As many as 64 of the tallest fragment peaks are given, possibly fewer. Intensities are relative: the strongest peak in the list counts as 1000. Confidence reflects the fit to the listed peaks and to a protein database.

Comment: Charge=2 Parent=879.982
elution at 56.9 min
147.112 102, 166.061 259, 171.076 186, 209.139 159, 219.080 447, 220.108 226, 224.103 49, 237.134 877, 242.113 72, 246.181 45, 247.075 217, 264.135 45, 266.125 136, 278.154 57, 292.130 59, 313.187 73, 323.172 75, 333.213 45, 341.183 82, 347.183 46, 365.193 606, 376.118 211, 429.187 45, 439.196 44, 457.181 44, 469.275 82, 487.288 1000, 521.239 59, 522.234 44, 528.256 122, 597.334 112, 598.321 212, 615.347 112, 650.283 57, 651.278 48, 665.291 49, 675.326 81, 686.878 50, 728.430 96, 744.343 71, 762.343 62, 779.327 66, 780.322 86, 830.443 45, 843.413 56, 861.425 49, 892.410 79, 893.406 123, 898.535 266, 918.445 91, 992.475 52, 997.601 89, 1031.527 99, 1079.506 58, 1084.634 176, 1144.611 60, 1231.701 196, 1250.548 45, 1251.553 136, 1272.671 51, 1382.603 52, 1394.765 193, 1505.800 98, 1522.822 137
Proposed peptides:
#1 VHQYFSVGLIQPGSVK (prob. 99%)
Formula: C82H127N21O22; Calculated monoisotopic mass: 1757.9465 Da; Backbone bonds with an ion: 14 of 15; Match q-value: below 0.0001; Protein: Complement C3 (C3, A0A6J2C6Z1); Position in protein: 1462-1477; Organism: Zalophus californianus; Order not shown by the fragments: P12-G13
Fragment annotation: [(147.112, "y1"), (209.139, "a2"), (224.103, "internal PGS-H2O"), (237.134, "b2"), (242.113, "internal PGS"), (246.181, "y2"), (264.135, "internal QY-CO"), (266.125, "internal HQ"), (292.130, "internal QY"), (333.213, "y3"), (341.183, "internal PGSV"), (347.183, "b3-H2O"), (365.193, "b3"), (429.187, "internal HQY"), (439.196, "internal QYF"), (469.275, "y5-H2O"), (487.288, "y5"), (528.256, "b4"), (597.334, "y6-H2O"), (598.321, "y6-NH3"), (615.347, "y6"), (675.326, "b5"), (728.430, "y7"), (744.343, "b6-H2O"), (830.443, "y15++"), (843.413, "b7-H2O"), (861.425, "b7"), (898.535, "y9"), (918.445, "b8"), (997.601, "y10"), (1031.527, "b9"), (1084.634, "y11"), (1144.611, "b10"), (1231.701, "y12"), (1272.671, "b11"), (1394.765, "y13"), (1505.800, "y14-NH3"), (1522.822, "y14")]

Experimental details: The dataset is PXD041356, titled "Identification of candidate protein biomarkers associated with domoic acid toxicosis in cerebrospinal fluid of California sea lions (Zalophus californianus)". Sample origin: Zalophus californianus. The proteins underwent trypsin digestion. Acquisition instrument: Orbitrap Fusion Lumos.